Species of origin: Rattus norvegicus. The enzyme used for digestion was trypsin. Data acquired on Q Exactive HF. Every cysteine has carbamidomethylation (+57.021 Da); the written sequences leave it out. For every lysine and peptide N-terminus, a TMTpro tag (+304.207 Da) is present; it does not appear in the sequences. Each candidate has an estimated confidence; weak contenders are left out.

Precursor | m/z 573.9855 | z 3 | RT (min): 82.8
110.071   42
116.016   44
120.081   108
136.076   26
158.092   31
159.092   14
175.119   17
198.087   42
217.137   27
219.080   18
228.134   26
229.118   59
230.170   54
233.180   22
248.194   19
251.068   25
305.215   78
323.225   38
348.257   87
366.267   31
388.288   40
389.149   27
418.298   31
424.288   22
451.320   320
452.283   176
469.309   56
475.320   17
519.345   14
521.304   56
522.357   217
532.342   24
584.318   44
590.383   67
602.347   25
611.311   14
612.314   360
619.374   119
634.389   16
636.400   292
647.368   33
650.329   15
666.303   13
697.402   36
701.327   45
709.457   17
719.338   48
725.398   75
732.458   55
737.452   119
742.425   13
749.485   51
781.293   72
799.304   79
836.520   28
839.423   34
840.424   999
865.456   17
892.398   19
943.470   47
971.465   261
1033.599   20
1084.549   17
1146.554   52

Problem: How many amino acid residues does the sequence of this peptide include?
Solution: Residue count: 9.

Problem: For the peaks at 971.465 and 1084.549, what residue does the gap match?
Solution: The residue matching the gap of 113.084 is leucine or isoleucine (L/I), residue mass 113.084.

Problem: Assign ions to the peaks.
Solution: 120.081 F immonium; 228.134 internal LN; 229.118 internal ID; 305.215 tag ion; 389.149 internal CID; 424.288 a1+; 451.320 y1+; 452.283 b1+; 522.357 y2+; 584.318 a2+; 612.314 b2+; 619.374 y3-NH3+; 636.400 y3+; 697.402 a3+; 725.398 b3+; 732.458 y4-NH3+; 749.485 y4+; 840.424 b4+; 943.470 a5+; 971.465 b5+; 1084.549 b6+

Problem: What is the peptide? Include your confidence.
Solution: FCIDMLNAK - confident, 99%

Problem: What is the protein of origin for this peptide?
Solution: Alpha-soluble NSF attachment protein (Napa, P54921), residues 214 to 222.